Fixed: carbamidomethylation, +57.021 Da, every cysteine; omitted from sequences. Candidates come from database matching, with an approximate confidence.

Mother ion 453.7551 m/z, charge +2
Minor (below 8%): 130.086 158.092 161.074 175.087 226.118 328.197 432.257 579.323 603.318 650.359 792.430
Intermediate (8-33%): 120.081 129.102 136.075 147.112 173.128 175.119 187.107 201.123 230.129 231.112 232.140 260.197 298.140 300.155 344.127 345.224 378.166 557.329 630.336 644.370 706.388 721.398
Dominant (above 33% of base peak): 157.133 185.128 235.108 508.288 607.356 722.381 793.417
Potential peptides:
1) LADVYLGR	near certain, 99%
Formula: C41H67N11O12
Error: -1.6 ppm
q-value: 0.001
Specificity: one end was not made by the enzyme
Residues the ladder does not order: none
Peak identities: 722.381: y6, 157.133: a2, 607.356: y5, 793.417: y7, 508.288: y4, 185.128: b2, 300.155: b3, 175.119: y1, 345.224: y3, 136.075: immonium Y, 232.140: y2, 378.166: int. DVY, 158.092: y1-NH3, 328.197: y3-NH3

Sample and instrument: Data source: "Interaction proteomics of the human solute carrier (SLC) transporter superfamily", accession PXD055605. The sample is from Homo sapiens. Conditions of this sample: strain: HEK 293 Jump In T-REx; material: cells; genotype: overexpression of strep-HA-tagged SLC15A3; treatment: doxycycline induction; dose: 1 µg/mL doxycycline; time: 24 h induction; medium: high-glucose DMEM with 10% FBS; extract: StrepTactin affinity purification. enzyme=trypsin. How were the spectra acquired? On Q Exactive, using HCD.